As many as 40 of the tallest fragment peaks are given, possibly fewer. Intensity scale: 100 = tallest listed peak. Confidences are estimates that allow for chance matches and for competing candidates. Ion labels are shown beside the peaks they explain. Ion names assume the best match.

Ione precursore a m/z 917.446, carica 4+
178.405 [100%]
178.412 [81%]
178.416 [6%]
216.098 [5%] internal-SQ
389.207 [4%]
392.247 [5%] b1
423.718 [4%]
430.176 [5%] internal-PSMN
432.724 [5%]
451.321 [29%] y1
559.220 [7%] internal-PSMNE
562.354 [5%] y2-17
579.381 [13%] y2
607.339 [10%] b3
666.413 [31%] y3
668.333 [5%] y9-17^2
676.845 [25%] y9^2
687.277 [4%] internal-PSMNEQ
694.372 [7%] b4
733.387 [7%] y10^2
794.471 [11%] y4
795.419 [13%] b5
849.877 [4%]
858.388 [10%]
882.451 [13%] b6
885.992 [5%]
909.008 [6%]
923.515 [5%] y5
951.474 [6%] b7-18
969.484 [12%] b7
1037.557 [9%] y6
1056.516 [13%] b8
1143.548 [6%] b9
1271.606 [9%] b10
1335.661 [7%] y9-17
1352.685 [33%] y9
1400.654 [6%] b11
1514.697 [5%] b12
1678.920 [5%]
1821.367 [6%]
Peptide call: (+304.21)-SSQSTSSSSQENNSAQSSLLPSMNEQSQK(+304.21) [0.99]
Mods: a TMTpro tag on the N-terminus and a TMTpro tag on K29 | Chemical formula: C134[13C]14H246N40[15N]4O61S | Theoretical neutral mass: 3665.7572 Da | Matched intensity: 56% | Bond coverage: 19 of 28 | Protein: Transcription termination factor 3, mitochondrial (MTERF3, Q96E29) | Protein positions: 69-97 | Protein's organism: Homo sapiens | Specificity: one end was not made by the enzyme | Order not fixed by the main ion series: S2-Q3, N13-L19, P21-M23

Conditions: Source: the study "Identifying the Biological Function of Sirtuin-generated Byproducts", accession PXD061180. Material from Homo sapiens was analysed. Sample details: strain: HCT116; material: cell lysate; extract: soluble fraction after 48-58 °C heat gradient; multiplexed treatments: water control, O-acetyl-ADP-ribose, ADP-ribose, nicotinamide, NAD, AMP (1 mM each). Protease used: trypsin. For these measurements the instrument was Orbitrap Fusion Lumos and fragmentation was done by HCD.